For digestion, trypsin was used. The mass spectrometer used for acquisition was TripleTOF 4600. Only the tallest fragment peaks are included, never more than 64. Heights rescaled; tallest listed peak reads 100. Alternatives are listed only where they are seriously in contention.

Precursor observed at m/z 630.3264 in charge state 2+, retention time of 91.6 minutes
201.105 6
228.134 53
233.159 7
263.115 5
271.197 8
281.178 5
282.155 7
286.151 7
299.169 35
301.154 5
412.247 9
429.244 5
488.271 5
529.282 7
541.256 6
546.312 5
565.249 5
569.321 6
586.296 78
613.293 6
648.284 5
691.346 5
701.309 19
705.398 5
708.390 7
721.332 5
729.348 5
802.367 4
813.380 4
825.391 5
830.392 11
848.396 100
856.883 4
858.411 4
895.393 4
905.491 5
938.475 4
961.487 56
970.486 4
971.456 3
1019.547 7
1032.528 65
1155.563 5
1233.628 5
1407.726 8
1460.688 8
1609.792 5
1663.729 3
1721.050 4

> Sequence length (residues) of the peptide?
Number of residues: 11.

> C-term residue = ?
Residue: arginine (R).

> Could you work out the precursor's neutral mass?
1258.638 Da. Working: subtract the proton mass 1.00728 from the m/z, then multiply by 2.

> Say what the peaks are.
529.282  y4
586.296  y5 +G
701.309  y6 +D
848.396  y7 +F
961.487  y8 +I
1032.528  y9 +A
228.134  b2 +NL
299.169  b3 +A
286.151  y2-NH3
830.392  y7-H2O

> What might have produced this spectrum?
NLAIFDGPEQR
ID confidence: 99%

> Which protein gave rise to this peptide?
Electron transfer flavoprotein-ubiquinone oxidoreductase (etfdh.L, Q641E0), residues 548 to 558.

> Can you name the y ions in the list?
y4, y5, y6, y7, y8 and y9.

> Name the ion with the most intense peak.
The peak at m/z 848.396 is the ion y7, which here means the last 7 residues (FDGPEQR), charge 1+.